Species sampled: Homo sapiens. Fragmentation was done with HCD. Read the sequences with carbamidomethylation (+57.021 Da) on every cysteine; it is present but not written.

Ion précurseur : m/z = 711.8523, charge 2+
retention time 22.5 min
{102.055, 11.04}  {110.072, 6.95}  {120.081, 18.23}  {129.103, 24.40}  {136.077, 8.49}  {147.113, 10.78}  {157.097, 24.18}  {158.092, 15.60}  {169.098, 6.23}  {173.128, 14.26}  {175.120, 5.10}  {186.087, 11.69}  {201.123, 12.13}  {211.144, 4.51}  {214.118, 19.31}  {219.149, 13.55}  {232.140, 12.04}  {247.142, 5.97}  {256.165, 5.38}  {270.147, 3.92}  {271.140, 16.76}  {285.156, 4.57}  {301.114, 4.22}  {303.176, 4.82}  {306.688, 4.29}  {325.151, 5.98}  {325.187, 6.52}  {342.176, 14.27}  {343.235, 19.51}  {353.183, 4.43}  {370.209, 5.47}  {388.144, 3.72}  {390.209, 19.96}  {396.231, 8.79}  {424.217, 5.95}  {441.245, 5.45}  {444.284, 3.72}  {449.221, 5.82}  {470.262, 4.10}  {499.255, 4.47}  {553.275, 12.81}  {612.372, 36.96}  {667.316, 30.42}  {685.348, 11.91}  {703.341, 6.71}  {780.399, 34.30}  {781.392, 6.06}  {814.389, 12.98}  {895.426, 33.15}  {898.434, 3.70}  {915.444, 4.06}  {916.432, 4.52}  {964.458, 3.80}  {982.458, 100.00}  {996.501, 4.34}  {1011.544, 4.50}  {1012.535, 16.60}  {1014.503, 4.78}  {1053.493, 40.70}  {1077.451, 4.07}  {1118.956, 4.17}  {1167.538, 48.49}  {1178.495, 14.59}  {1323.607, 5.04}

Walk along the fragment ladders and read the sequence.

The precursor's neutral mass is 1421.690 Da, given m/z 711.8523 and charge 2+.

Start at 19.018 (water plus a proton) and follow the y series from the C-terminus:
y1 175.120: +156.102 = R
y2 232.140: +57.020 = G
y3 303.176: +71.036 = A
y4 390.209: +87.033 = S
y5 553.275: +163.066 = Y
y6 667.316: +114.041 = N
y7 780.399: +113.083 = L/I
y8 895.426: +115.027 = D
y9 982.458: +87.032 = S
y10 1053.493: +71.035 = A
y11 1167.538: +114.045 = N
Step from the last y ion to MH+: 255.16 = a gap that could be R + V

b-ion series, N-terminus onward, starting at 1.007 (a proton):
b ion 157.097: +156.090 = a gap that could be R, or G + V
b ion 256.165: +99.068 = V
b ion 370.209: +114.044 = N
b ion 441.245: +71.036 = A

Partial sequence: <gap 156.090>VNASDLNYSAGR. L is written for L/I.

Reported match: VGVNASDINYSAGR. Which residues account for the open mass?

156.090: VG, 156.090 by calculation
Its calculated mass is 1421.690 Da, and the precursor gives 1421.690.

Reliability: secure, 99%
Assignments: {"982.46": "y9", "1167.54": "y11", "1053.49": "y10", "780.40": "y7", "895.43": "y8", "667.32": "y6", "129.10": "a2", "157.10": "b2", "390.21": "y4", "214.12": "int(VN)", "271.14": "int(GVN)", "158.09": "y1-NH3", "342.18": "int(GVNA)", "553.28": "y5", "232.14": "y2", "186.09": "int(NA)", "136.08": "Imm-Y", "703.34": "p-NH3++", "424.22": "b5-NH3", "370.21": "b4", "441.25": "b5", "256.17": "b3", "175.12": "y1", "303.18": "y3", "285.16": "int(VNA)", "353.18": "b4-NH3", "388.14": "int(NASD)"}